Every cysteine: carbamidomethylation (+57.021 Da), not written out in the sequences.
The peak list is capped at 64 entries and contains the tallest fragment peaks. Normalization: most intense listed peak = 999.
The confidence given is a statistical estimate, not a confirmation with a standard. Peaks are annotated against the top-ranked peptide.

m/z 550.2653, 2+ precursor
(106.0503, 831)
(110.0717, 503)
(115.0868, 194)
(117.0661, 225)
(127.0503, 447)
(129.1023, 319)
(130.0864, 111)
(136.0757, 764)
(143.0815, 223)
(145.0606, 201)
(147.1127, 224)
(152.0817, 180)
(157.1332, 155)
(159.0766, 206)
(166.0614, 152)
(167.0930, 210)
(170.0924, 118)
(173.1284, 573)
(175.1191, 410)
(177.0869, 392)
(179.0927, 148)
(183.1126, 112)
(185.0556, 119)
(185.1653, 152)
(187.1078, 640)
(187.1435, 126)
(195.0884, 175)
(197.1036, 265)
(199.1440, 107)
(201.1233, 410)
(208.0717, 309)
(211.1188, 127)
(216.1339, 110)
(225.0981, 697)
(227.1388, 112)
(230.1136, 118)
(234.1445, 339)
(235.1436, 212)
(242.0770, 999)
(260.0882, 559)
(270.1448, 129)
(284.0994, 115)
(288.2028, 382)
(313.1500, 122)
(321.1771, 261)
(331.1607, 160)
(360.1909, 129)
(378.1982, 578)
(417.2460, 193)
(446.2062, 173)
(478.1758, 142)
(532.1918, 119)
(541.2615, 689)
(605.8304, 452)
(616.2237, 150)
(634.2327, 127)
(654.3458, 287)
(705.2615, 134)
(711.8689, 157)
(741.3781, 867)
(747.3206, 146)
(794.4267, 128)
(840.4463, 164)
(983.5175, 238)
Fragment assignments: 117.0661 is a2; 127.0503 is b2-H2O; 129.1023 is y1-H2O; 130.0864 is y1-NH3; 136.0757 is imm(Y); 145.0606 is b2; 147.1127 is y1; 216.1339 is y2-H2O; 234.1445 is y2; 242.0770 is b3-H2O; 260.0882 is b3; 321.1771 is y3; 360.1909 is y4-H2O; 378.1982 is y4; 541.2615 is y5; 654.3458 is y6; 741.3781 is y7; 840.4463 is y8
Candidates, best first: {"GSDVSLYGSSK": 0.99}
Modifications: none; Chemical formula: C46H74N12O19; Monoisotopic mass: 1098.5193 Da; Precursor mass error: -3.0 ppm; Protein match: GDP-mannose 3,5-epimerase (At5g28840, Q93VR3); Protein positions: 347-357; Taxon: Arabidopsis thaliana; Observed mass: 1098.516 Da; Residues whose order the peaks leave open: G1-S2

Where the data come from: The sample was sourced from Arabidopsis thaliana. Recorded for this sample: genotype: FER-GFP transgenic; treatment: FER-GFP pull-down. Digestion protease: trypsin. How were the spectra acquired? On Q Exactive Plus, using HCD.